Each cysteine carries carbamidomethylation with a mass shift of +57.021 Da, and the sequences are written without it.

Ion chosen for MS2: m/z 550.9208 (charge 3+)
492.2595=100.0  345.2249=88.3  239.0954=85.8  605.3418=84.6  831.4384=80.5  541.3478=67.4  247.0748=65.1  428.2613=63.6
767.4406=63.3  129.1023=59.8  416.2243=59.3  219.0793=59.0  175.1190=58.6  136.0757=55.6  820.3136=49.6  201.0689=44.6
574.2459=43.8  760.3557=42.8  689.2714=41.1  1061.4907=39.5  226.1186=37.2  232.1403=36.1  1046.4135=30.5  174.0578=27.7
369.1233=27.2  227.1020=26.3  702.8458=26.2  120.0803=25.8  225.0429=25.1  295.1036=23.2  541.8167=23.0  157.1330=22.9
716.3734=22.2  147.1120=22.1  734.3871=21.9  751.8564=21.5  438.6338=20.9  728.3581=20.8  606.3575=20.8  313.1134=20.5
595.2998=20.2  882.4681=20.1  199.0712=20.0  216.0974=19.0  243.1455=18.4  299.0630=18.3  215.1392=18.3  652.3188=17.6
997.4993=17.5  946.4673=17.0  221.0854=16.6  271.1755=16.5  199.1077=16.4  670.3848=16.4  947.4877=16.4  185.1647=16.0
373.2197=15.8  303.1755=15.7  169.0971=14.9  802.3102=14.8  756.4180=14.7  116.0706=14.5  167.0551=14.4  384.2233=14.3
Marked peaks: 492.2595 y4, 345.2249 y3, 605.3418 y5, 831.4384 y7, 541.3478 y5-CH4SO, 247.0748 b2, 428.2613 y4-CH4SO, 767.4406 y7-CH4SO, 416.2243 y7^2+, 219.0793 a2, 175.1190 y1, 820.3136 b7, 760.3557 y13^2+, 1061.4907 y9, 232.1403 y2, 1046.4135 b9, 227.1020 internal PE, 702.8458 y12^2+, 716.3734 y6-H2O, 734.3871 y6, 728.3581 y13-CH4SO^2+, 595.2998 y10^2+, 882.4681 y8-CH4SO, 216.0974 internal TN, 243.1455 internal NK, 652.3188 y11^2+, 997.4993 y9-CH4SO, 946.4673 y8, 271.1755 y5-CH4SO^2+, 199.1077 internal PE-CO, 670.3848 y6-CH4SO, 303.1755 y5^2+, 802.3102 b7-H2O, 384.2233 y7-CH4SO^2+
Proposed peptide: MDTNKDDPELM[+15.9949]LGR
How sure: 99%
Precursor error: +1.0 ppm; Intensity explained: 62%; Protein match: Serine/threonine-protein kinase mTOR (MTOR, P42345); Taxon: Homo sapiens; Stretches of unproven order: none

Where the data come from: The sample under study is from Homo sapiens. These spectra were measured on Q Exactive.